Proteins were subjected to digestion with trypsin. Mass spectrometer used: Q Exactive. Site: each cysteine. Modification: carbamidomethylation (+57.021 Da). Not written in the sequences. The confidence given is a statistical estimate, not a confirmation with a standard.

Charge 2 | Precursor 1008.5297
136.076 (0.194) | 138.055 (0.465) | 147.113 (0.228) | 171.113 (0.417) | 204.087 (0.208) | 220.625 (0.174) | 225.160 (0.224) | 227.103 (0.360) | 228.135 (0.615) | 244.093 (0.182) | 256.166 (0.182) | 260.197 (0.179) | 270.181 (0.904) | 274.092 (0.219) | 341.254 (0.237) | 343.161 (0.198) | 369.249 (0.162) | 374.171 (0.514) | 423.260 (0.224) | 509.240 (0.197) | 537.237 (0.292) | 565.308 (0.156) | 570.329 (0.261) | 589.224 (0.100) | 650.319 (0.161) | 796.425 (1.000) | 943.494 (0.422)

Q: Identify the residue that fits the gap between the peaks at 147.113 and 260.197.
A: The peaks are 113.084 apart, matching leucine or isoleucine (L/I) with residue mass 113.084.

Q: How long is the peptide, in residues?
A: 17 residues in total.

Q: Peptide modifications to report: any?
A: No, none to report.

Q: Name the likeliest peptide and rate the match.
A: IGVVQFSNEVFPEFYLK
Certainty: 0.99

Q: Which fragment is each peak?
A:
136.076,imm. Y
147.113,y1
171.113,b2
227.103,PE internal
228.135,VQ internal
244.093,NE internal
256.166,GVV internal
260.197,y2
270.181,b3
341.254,a4
343.161,NEV internal
369.249,b4
374.171,FPE internal
423.260,y3
537.237,PEFY internal
570.329,y4
650.319,PEFYL internal
796.425,y6
943.494,y7

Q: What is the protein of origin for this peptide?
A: Collagen alpha-3(VI) chain (COL6A3, A0A5F5PTP6), residues 1581 to 1597.

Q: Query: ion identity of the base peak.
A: The ion y6 gives the peak at m/z 796.425; it corresponds to the last 6 residues (PEFYLK), charge 1+.

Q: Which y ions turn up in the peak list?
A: y1, y2, y3, y4, y6 and y7.

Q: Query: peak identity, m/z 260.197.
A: The peak at m/z 260.197 is the ion y2, which here means the last 2 residues (LK), charge 1+.